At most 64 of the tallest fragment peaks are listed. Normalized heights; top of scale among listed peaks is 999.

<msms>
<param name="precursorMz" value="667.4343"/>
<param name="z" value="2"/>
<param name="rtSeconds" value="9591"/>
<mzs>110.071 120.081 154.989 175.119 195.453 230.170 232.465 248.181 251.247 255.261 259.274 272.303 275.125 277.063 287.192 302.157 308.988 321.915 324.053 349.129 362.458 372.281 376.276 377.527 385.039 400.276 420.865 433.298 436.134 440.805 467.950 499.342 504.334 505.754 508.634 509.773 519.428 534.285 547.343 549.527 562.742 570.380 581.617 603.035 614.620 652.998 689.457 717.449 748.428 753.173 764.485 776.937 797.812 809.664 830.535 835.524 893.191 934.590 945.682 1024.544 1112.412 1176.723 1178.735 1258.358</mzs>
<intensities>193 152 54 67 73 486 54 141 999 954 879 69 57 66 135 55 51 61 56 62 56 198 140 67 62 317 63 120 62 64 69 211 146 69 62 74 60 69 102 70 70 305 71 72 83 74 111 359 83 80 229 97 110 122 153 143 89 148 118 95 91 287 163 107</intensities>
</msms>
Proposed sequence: (tmt)-GIVAFIAGK(tmt) 0.99
Modified residues: a TMT 6/10/11-plex tag on the N-terminus and a TMT 6/10/11-plex tag on K9 | Elemental formula: C58[13C]8H110N12[15N]2O14 | Matched intensity: 34% | Bond coverage: 8 of 8 | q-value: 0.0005 | Protein's organism: Mytilus galloprovincialis | Neutral mass: 1332.854 Da | Order taken from the database: none
Fragment matches:
120.08,Imm-F
230.17,tag ion
287.19,b1
372.28,a2
376.28,y1
400.28,b2
433.30,y2
499.34,b3
504.33,y3
570.38,b4
689.46,a5
717.45,b5
764.49,y5
830.54,b6
835.52,y6
934.59,y7

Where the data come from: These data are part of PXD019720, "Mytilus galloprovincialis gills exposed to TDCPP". Sample from Mytilus galloprovincialis. Recorded for this sample: run type: fraction series; material: gills; mixed conditions: control, solvent control (acetone) and TDCPP 10 µg/L at 7 and 28 days; extract: high pH reversed-phase peptide fraction; fraction: fraction 8. Proteins were proteolysed with trypsin. MS used: LTQ Orbitrap Elite.